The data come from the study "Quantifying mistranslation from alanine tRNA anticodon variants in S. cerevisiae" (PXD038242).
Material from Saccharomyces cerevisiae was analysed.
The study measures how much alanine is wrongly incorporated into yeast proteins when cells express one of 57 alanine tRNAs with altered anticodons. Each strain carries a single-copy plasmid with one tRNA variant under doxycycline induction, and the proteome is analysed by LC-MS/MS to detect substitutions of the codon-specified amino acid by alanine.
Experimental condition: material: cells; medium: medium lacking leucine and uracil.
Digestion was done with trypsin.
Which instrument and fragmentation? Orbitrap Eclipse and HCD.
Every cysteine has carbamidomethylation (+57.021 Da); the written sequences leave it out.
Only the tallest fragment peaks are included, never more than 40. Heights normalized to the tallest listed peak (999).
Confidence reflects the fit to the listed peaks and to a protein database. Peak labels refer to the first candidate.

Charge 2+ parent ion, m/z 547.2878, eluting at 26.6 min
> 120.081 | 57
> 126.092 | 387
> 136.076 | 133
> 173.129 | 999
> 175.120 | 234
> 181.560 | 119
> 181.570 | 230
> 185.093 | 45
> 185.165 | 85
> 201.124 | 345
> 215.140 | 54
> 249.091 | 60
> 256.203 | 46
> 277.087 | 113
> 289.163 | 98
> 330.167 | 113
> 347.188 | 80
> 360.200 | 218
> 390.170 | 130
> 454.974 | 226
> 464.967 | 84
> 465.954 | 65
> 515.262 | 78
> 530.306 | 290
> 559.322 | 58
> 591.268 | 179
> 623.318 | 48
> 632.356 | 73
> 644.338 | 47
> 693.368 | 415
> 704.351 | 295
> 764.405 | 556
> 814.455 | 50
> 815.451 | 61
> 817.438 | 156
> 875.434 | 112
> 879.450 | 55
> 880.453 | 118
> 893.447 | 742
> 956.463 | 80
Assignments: 175.120 (y1); 289.163 (y2); 360.200 (y3); 530.306 (y4); 693.368 (y5); 347.188 (y5(2+)); 764.405 (y6); 893.447 (y7); 201.124 (b2); 330.167 (b3); 875.434 (y7-H2O); 173.129 (a2); 126.092 (K(ac)-NH3 immonium); 136.076 (Y immonium)
Sequence: SLEAYK(ac)ANR
Certainty: 99%
Not ruled out: none
Mass error: +4.3 ppm
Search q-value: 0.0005
Protein's organism: Saccharomyces cerevisiae
Order not shown by the fragments: S1-L2